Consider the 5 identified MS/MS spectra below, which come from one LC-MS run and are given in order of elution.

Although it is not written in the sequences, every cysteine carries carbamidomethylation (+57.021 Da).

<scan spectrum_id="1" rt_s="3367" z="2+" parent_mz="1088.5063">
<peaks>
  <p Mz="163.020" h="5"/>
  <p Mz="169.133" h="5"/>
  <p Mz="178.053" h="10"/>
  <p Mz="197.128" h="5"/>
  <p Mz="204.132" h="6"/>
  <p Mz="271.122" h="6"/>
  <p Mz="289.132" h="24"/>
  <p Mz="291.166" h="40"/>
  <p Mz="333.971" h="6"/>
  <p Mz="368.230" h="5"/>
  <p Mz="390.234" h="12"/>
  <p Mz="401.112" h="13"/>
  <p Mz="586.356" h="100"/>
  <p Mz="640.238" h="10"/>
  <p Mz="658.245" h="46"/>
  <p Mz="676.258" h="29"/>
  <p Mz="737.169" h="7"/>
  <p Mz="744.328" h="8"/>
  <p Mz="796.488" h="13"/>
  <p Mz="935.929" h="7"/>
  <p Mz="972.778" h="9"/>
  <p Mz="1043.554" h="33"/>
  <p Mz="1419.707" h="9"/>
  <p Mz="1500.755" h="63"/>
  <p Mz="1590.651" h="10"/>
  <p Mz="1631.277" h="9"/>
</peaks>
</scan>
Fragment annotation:
* 204.13 = y2 +GK
* 291.17 = y3 +S
* 390.23 = y4 +V
* 586.36 = y6 +PV
* 796.49 = y8 +PI
* 1043.55 = y10 +SC
* 1500.76 = y14
* 676.26 = b5
* 1590.65 = b13
* 401.11 = b3-H2O
* 658.25 = b5-H2O
* 169.13 = internal PV-CO
* 197.13 = internal PV
* 289.13 = internal CK
Top candidate: EECKEPCTVSCPIPVVSGK
Est. probability: 0.90
Also possible: none
PTMs: only the fixed ones
Monoisotopic mass: 2175.0010 Da
Explained intensity: 81%
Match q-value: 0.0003
Protein: Fibrinogen beta chain (LOC106578170, A0A1S3NAJ7)
Precursor neutral mass: 2174.998 Da
Stretches of unproven order: E1-E5, P6-V9, S10-C11, P12-I13, P14-V15, G18-K19

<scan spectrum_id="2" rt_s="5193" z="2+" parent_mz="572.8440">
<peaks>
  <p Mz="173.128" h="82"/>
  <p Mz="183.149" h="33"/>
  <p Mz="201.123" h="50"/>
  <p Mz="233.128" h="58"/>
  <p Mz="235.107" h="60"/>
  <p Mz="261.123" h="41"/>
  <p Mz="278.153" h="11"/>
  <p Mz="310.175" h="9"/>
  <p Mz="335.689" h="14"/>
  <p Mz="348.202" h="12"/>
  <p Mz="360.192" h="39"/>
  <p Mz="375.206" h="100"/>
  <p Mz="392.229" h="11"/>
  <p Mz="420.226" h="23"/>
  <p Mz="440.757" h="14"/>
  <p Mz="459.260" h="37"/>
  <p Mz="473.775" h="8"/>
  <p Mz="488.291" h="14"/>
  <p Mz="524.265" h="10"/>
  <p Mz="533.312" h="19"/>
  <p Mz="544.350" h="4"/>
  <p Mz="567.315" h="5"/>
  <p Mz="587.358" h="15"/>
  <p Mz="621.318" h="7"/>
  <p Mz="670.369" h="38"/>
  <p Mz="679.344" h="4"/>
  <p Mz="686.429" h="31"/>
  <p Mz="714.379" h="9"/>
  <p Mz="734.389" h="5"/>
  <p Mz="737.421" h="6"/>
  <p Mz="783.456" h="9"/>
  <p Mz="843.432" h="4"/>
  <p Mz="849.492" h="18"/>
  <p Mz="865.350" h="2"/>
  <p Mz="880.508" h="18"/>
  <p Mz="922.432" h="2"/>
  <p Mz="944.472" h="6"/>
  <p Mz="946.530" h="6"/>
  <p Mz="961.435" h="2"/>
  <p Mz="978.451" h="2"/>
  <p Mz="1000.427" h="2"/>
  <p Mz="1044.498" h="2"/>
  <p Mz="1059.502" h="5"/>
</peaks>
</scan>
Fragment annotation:
* 278.15 = y2 +MK
* 375.21 = y3 +P
* 488.29 = y4 +I
* 587.36 = y5 +V
* 686.43 = y6 +V
* 849.49 = y7 +Y
* 473.78 = y8²⁺ +P
* 459.26 = b4
* 261.12 = y2-NH3
* 360.19 = internal VPY
Top candidate: VVPYVVIPMK
Est. probability: 0.99
Also possible: none
PTMs: none
Monoisotopic mass: 1143.6726 Da
Explained intensity: 37%
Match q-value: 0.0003
Protein: Complement C3 (LOC106605128, A0ABM3ETF7)
Precursor neutral mass: 1143.673 Da
Stretches of unproven order: M9-K10
Likely also present: SIDLLDDTEFKEYK (3+, m/z 572.62): b2 201.12, y2 310.18, y4 567.32, y5 714.38, y7 944.47, y8 1059.50

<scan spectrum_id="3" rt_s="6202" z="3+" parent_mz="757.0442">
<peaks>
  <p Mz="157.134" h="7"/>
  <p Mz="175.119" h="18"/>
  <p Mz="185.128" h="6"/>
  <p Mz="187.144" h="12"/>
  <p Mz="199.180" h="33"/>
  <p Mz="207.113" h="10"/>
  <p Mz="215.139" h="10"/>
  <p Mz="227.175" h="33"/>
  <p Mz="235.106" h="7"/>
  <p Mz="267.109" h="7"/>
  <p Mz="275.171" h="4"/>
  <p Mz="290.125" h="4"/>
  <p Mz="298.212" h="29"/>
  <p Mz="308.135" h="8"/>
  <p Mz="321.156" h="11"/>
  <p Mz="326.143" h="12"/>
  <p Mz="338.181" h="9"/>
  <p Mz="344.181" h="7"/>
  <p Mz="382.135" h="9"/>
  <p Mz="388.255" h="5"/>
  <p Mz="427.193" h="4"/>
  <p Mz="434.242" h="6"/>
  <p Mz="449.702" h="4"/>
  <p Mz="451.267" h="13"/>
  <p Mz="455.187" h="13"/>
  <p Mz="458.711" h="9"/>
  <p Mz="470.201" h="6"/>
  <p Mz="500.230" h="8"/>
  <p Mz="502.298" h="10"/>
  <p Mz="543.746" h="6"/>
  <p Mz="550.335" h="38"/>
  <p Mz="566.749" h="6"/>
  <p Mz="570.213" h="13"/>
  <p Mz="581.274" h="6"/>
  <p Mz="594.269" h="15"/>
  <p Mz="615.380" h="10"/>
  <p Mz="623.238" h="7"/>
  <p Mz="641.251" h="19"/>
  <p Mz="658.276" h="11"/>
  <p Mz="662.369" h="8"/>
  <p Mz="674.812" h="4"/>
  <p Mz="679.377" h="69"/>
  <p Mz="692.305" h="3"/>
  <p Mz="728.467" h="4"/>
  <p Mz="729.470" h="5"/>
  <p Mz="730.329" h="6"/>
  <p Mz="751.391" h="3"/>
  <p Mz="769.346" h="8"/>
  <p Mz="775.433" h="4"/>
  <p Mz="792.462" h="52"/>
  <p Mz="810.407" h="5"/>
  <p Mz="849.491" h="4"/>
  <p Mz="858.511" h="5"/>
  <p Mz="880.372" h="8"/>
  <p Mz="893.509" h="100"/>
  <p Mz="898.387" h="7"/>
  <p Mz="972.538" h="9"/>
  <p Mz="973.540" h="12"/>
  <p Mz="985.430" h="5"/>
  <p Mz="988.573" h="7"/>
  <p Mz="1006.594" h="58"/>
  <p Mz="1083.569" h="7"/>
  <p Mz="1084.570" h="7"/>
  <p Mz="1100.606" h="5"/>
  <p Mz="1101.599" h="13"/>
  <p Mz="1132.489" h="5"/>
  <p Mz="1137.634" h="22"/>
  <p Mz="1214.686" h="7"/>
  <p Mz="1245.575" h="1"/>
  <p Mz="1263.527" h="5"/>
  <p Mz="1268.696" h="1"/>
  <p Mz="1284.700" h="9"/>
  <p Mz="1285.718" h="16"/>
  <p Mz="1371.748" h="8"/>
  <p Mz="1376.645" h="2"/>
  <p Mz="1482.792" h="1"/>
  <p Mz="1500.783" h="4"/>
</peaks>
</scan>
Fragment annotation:
* 175.12 = y1 +R
* 338.18 = y2 +Y
* 451.27 = y3 +L
* 550.34 = y4 +V
* 679.38 = y5 +E
* 792.46 = y6 +I
* 893.51 = y7 +T
* 1006.59 = y8 +L
* 1137.63 = y9 +M
* 1284.70 = y10 +F
* 1371.75 = y11 +S
* 1500.78 = y12 +E
* 326.14 = b3 +TSH
* 455.19 = b4 +E
* 570.21 = b5 +D
* 641.25 = b6 +A
* 769.35 = b7 +K
* 898.39 = b8 +E
* 449.70 = b8²⁺
* 985.43 = b9 +S
* 1132.49 = b10 +F
* 566.75 = b10²⁺
* 1263.53 = b11 +M
* 321.16 = y2-NH3
* 434.24 = y3-NH3
* 775.43 = y6-NH3
* 988.57 = y8-H2O
* 308.14 = b3-H2O
* 623.24 = b6-H2O
* 880.37 = b8-H2O
* 730.33 = b13-H2O²⁺
* 427.19 = a4
* 187.14 = internal LT-CO
* 207.11 = internal SF-CO
* 215.14 = internal LT
* 235.11 = internal SF
* 267.11 = internal HE
* 344.18 = internal TIE
* 382.14 = internal HED
Top candidate: TSHEDAKESFMLTIEVLYR
Est. probability: 0.99
Also possible: none
PTMs: none
Monoisotopic mass: 2268.1096 Da
Explained intensity: 66%
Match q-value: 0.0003
Precursor neutral mass: 2268.111 Da
Stretches of unproven order: T1-H3

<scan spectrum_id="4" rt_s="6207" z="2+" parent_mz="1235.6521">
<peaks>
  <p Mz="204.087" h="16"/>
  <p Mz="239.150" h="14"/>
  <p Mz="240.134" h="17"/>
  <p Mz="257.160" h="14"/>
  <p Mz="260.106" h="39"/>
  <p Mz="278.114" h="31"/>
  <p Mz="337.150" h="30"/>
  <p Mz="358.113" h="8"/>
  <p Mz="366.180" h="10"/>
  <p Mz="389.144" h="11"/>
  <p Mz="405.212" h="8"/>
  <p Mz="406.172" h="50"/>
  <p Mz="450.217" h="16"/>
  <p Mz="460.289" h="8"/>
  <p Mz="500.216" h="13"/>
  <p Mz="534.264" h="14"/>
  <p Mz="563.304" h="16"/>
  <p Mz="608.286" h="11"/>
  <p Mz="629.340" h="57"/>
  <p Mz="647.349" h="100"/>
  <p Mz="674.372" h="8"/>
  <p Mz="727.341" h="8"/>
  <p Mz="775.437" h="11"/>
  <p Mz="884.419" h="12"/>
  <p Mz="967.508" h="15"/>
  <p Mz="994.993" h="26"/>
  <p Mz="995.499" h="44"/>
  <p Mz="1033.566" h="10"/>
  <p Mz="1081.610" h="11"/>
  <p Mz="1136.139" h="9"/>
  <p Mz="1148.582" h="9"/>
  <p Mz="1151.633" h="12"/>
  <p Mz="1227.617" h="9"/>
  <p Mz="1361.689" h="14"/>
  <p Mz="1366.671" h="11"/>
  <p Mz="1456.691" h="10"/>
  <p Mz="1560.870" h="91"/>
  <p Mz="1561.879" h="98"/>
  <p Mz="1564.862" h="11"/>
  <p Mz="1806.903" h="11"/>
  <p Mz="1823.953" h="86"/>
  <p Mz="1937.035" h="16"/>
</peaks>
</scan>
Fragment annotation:
* 450.22 = y4
* 563.30 = y5 +L
* 967.51 = y8 +YQI
* 1151.63 = y10 +AL
* 1823.95 = y16
* 1937.04 = y17 +L
* 278.11 = b2 +YN
* 406.17 = b3 +Q
* 534.26 = b4 +K
* 647.35 = b5 +L
* 260.11 = b2-H2O
* 389.14 = b3-NH3
* 629.34 = b5-H2O
* 257.16 = internal QK
* 405.21 = internal LYQ
Top candidate: YNQKLPYGNQLALYQILESSK
Est. probability: 0.90
Also possible: none
PTMs: none
Monoisotopic mass: 2469.2904 Da
Explained intensity: 48%
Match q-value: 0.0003
Protein: Kininogen (LOC106584303, A0A1S3PBB7)
Precursor neutral mass: 2469.290 Da
Stretches of unproven order: Y1-N2, P6-L11, A12-L13, Y14-I16, E18-K21

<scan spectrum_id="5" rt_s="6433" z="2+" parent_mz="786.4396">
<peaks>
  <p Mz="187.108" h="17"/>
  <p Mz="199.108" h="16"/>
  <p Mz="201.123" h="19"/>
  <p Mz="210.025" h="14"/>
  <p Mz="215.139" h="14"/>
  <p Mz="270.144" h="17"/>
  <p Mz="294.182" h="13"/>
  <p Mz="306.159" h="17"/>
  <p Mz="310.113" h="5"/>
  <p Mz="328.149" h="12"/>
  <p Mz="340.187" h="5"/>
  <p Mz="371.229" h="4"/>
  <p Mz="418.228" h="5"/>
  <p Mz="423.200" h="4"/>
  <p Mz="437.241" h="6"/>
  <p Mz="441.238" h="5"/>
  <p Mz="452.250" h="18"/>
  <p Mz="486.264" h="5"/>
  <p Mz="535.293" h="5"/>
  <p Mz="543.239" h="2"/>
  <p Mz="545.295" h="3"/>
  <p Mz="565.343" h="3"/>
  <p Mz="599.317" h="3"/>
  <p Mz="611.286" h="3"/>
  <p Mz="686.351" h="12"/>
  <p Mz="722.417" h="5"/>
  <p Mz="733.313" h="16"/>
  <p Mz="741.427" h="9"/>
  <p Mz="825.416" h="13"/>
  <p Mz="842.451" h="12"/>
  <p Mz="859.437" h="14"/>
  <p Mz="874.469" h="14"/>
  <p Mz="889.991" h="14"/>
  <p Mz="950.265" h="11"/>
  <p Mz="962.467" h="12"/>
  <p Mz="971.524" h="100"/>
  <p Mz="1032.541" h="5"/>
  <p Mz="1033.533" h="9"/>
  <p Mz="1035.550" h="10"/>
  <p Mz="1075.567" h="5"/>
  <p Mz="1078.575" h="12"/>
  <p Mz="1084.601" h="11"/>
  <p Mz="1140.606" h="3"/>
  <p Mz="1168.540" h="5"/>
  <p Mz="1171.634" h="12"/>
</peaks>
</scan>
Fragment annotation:
* 535.29 = y5
* 874.47 = y8 +PLE
* 971.52 = y9 +P
* 486.26 = y9²⁺
* 1084.60 = y10 +L
* 1171.63 = y11 +S
* 187.11 = b2 +SV
* 270.14 = b3-H2O
* 340.19 = internal PLE
* 437.24 = internal PPLE
Top candidate: SVTLSLPPLEGMTVK
Est. probability: 0.90
Also possible: none
PTMs: none
Monoisotopic mass: 1570.8640 Da
Explained intensity: 37%
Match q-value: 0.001
Protein: von Willebrand factor (vwf, A0ABM3CDC4)
Precursor neutral mass: 1570.865 Da
Stretches of unproven order: S1-V2, T3-L4, P8-E10, G11-K15

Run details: In terms of species, the sample is from Salmo salar. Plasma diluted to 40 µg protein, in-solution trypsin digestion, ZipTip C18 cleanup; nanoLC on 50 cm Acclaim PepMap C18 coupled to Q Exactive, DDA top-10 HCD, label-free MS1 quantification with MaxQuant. The enzyme used for digestion was trypsin. The data come from Q Exactive.